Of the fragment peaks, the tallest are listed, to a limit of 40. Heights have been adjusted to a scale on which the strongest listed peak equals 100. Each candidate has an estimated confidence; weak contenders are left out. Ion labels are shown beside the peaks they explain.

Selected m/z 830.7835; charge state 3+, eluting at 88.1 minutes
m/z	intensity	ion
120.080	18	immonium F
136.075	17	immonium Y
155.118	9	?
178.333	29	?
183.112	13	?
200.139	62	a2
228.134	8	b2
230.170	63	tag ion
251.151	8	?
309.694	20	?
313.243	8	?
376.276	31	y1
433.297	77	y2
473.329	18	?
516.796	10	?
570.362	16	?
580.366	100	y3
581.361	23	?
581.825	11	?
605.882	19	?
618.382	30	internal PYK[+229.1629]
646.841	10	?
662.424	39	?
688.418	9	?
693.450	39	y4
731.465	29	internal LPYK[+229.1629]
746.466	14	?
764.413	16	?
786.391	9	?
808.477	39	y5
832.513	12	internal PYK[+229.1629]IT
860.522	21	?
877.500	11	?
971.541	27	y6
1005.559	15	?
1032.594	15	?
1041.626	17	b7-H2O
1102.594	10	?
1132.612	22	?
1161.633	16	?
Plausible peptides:
#1 NLPYK[+229.1629]ITAEEMYDIFGK[+229.1629] 99%
Precursor error: +0.2 ppm | Bond coverage: 7 of 16 | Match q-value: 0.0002 | Protein: Splicing factor 3B subunit 6 (SF3B6, Q9Y3B4) | Location: 25-41 | Measured neutral mass: 2489.329 Da | Stretches of unproven order: N1-L2, P3-M11

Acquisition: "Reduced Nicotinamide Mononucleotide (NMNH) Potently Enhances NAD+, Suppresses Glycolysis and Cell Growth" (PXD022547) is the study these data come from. The analysed material came from Homo sapiens. Recorded for this sample: material: cultured cells. Protein digestion was performed with trypsin. Peptides were fragmented with HCD and the spectra were recorded on Orbitrap Fusion Lumos.